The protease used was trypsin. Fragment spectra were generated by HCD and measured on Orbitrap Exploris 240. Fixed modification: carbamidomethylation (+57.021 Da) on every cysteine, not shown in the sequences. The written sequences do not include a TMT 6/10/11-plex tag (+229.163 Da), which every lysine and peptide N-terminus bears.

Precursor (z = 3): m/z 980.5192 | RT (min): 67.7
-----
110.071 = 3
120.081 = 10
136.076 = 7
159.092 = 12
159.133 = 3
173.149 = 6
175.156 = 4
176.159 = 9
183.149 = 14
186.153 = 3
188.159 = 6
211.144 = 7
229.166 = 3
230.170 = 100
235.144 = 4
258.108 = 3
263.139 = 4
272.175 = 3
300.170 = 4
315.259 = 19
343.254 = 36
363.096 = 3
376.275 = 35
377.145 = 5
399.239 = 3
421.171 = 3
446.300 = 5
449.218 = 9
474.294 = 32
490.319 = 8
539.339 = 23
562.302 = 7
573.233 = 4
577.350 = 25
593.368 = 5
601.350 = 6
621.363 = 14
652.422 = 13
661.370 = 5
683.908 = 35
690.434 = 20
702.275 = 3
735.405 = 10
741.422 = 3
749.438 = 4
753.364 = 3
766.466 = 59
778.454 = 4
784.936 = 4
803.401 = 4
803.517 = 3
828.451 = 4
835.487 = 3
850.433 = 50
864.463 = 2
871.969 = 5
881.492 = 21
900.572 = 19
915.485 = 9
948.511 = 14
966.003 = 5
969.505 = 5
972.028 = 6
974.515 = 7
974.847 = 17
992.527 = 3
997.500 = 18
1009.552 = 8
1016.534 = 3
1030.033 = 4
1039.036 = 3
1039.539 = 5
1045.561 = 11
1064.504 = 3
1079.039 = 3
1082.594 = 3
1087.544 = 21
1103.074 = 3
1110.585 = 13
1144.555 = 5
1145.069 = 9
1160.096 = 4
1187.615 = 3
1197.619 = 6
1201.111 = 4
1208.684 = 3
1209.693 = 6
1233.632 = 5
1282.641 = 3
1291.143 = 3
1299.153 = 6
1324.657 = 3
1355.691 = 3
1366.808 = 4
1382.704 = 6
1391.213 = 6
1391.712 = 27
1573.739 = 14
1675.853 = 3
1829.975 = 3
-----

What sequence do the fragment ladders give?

At charge 3+, a precursor m/z of 980.5192 gives a neutral mass of 2938.536 Da.

y series | from C-terminus | start H2O + H+ (19.018):
y1 376.275: +357.257 = K(+229.16)
y2 539.339: +163.064 = Y
y3 652.422: +113.083 = L/I
y4 766.466: +114.044 = N
y5 881.492: +115.026 = a mass that would fit D
y6 1009.552: +128.060 = Q
y7 1366.808: +357.256 = K(+229.16)
y 1829.975: +463.167 = an unread stretch
From the last y ion to the intact peptide (MH+): 1109.57 = an unread stretch

b fragments, read from the N-terminus, starting with one proton (1.007):
b1 343.254: +342.247 = L/I with the terminal +229.16
b2 474.294: +131.040 = M
b3 621.363: +147.069 = F
b4 735.405: +114.042 = N
b5 850.433: +115.028 = D
b6 997.500: +147.067 = F
b7 1110.585: +113.085 = L/I
b8 1197.619: +87.034 = S
b 1573.739: +376.120 = an unread stretch

Putting the steps together: LMFNDFLS(376.120 Da)KQ(115.026 Da)NLYK. This is not a full sequence. Any L could be I.

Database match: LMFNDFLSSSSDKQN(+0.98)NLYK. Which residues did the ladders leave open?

- SSSD: calculated 376.123, observed 376.120
- N(+0.98): calculated 115.027, observed 115.026
Total: 2938.535 Da calculated, 2938.536 Da from the precursor.

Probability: 99%
Interpreted peaks:
ion	m/z
y(1)	376.275
y(2)	539.339
y(3)	652.422
y(4)	766.466
y(5)	881.492
y(6)	1009.552
y(7)	1366.808
y(7)^2+	683.908
y(8)^2+	741.422
y(9)^2+	784.936
y(10)^2+	828.451
y(11)^2+	871.969
y(12)	1829.975
y(12)^2+	915.485
y(13)^2+	972.028
y(14)^2+	1045.561
y(15)^2+	1103.074
y(16)^2+	1160.096
y(17)^2+	1233.632
y(18)^2+	1299.153
b(1)	343.254
b(2)	474.294
b(3)	621.363
b(4)	735.405
b(5)	850.433
b(6)	997.500
b(7)	1110.585
b(8)	1197.619
b(12)	1573.739
b(13)^2+	966.003
b(14)^2+	1030.033
b(15)^2+	1087.544
b(17)^2+	1201.111
b(18)^2+	1282.641
y(4)-NH3	749.438
y(5)-NH3	864.463
y(6)-NH3	992.527
b(15)-NH3^2+	1079.039
a(1)	315.259
a(2)	446.300
a(3)	593.368
a(6)	969.505
a(7)	1082.594
p-H2O^3+	974.515
p-NH3^3+	974.847
internal-FND	377.145
internal-DKQ	601.350
imm F	120.081
imm Y	136.076
intact tag	230.170